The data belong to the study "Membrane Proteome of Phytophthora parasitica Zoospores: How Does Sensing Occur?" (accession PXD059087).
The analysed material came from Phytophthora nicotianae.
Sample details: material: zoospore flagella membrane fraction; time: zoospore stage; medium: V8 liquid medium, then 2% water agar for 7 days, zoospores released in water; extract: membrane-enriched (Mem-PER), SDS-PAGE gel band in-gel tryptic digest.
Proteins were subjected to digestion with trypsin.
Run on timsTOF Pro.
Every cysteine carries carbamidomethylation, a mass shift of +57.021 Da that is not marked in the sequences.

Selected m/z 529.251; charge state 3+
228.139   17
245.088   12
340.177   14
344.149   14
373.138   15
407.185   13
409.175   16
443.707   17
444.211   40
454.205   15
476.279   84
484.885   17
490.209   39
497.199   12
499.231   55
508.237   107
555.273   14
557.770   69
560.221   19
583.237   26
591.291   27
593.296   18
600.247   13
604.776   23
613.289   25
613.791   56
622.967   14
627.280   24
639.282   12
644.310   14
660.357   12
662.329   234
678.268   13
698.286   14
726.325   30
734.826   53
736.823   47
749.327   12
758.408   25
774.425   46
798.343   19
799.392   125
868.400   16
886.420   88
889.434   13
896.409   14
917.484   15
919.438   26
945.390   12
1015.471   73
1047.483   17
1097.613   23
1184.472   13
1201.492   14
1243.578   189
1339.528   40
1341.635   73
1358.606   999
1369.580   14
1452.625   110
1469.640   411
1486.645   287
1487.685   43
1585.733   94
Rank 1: VQDEVESHADGMLR
Confidence: near certain
Alternatives: n/a
Modifications: none; Molecular formula: C64H104N20O25S; Intensity explained: 71%; Bonds covered: 9 of 13; Measured neutral mass: 1584.731 Da
Assigned peaks:
* 1358.606 = y12
* 1469.640 = y13-NH3
* 1486.645 = y13
* 662.329 = y6
* 1243.578 = y11
* 799.392 = y7
* 508.237 = y9(2+)
* 1585.733 = prec
* 886.420 = y8
* 1015.471 = y9
* 557.770 = y10(2+)
* 499.231 = y9-H2O(2+)
* 734.826 = y13-H2O(2+)
* 591.291 = y5
* 613.289 = y11-H2O(2+)
* 443.707 = y8(2+)
* 868.400 = y8-H2O
* 373.138 = int(QDE)
* 644.310 = y6-H2O